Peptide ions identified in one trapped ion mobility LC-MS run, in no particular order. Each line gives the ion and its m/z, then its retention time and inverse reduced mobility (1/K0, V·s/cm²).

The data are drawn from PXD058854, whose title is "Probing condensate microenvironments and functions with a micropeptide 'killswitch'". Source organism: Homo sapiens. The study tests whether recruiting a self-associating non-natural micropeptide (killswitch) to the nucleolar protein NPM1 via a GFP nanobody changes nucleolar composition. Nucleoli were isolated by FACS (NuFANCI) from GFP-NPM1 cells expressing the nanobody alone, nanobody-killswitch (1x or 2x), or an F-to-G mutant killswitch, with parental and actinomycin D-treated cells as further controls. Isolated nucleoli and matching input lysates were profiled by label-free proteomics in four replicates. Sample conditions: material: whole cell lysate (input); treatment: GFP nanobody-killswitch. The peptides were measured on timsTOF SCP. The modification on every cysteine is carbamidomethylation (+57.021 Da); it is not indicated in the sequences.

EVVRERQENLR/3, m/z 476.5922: 11.6 min, 1/K0 0.775
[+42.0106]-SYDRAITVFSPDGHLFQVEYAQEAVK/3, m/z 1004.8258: 51.6 min, 1/K0 1.095
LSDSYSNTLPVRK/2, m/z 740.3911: 22.7 min, 1/K0 1.043
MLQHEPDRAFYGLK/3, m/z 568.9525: 26.6 min, 1/K0 0.862
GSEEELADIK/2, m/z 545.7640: 23.1 min, 1/K0 0.862
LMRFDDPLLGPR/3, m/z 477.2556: 41.1 min, 1/K0 0.760
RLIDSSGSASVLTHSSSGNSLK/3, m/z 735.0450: 25.5 min, 1/K0 1.033
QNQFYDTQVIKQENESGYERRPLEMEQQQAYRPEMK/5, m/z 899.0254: 32.3 min, 1/K0 1.059
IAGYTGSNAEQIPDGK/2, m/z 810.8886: 23.6 min, 1/K0 1.058
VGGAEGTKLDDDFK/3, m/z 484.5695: 22.0 min, 1/K0 0.776
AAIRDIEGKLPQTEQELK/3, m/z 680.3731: 30.7 min, 1/K0 0.960
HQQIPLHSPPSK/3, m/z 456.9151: 14.9 min, 1/K0 0.813
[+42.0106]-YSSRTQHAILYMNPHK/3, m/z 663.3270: 19.5 min, 1/K0 0.942
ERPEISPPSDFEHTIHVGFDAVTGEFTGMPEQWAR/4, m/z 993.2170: 55.9 min, 1/K0 0.998
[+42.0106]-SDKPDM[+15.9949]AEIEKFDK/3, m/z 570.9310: 24.1 min, 1/K0 0.870
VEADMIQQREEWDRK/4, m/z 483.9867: 23.7 min, 1/K0 0.774
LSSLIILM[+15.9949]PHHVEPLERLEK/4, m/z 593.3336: 40.5 min, 1/K0 0.878
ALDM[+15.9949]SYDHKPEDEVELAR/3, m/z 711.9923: 24.7 min, 1/K0 0.974
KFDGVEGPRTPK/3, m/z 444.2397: 15.2 min, 1/K0 0.786
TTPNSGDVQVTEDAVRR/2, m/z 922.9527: 21.0 min, 1/K0 1.131
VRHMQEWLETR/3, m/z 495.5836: 23.3 min, 1/K0 0.819
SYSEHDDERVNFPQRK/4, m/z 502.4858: 16.1 min, 1/K0 0.812
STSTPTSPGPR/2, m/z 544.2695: 11.8 min, 1/K0 0.844
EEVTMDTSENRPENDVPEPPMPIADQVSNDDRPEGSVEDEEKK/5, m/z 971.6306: 35.8 min, 1/K0 1.102
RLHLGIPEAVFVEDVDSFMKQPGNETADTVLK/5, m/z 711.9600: 56.5 min, 1/K0 0.958
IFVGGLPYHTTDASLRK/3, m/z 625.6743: 32.5 min, 1/K0 0.914
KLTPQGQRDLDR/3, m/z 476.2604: 12.3 min, 1/K0 0.768
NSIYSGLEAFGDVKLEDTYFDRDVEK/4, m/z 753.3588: 49.9 min, 1/K0 0.979
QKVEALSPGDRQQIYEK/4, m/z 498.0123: 19.9 min, 1/K0 0.837
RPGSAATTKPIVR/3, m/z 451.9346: 12.0 min, 1/K0 0.836
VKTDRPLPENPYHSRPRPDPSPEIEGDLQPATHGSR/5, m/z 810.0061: 25.2 min, 1/K0 1.042
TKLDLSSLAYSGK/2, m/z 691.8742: 33.3 min, 1/K0 1.002
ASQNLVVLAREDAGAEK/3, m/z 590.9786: 29.8 min, 1/K0 0.877
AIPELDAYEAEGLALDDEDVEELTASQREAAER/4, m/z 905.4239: 51.4 min, 1/K0 1.099
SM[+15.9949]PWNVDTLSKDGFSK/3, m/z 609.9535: 34.7 min, 1/K0 0.889
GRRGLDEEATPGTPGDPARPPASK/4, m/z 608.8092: 16.8 min, 1/K0 0.940
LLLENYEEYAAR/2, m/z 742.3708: 38.6 min, 1/K0 1.058
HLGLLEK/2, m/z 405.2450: 21.6 min, 1/K0 0.805
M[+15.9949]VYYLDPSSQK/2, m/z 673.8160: 30.8 min, 1/K0 0.951
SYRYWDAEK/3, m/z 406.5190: 19.9 min, 1/K0 0.708